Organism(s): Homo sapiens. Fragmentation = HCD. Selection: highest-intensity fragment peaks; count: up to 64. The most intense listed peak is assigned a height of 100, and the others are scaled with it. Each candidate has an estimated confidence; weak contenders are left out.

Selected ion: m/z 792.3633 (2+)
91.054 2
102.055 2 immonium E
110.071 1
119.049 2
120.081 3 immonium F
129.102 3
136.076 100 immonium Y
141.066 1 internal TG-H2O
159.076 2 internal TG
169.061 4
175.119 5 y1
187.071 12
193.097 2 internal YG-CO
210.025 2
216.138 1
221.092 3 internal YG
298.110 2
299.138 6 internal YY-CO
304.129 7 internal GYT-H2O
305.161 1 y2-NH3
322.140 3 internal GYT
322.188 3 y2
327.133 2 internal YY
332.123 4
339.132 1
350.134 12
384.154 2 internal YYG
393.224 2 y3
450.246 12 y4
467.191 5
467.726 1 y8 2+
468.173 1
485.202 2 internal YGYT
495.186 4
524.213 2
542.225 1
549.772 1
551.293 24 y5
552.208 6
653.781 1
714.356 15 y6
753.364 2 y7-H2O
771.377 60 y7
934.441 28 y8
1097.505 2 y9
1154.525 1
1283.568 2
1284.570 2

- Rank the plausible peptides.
  SNERYYGYTGAFR [confident]

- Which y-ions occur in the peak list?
  y1, y2, y3, y4, y5, y6, y7, y8 and y9.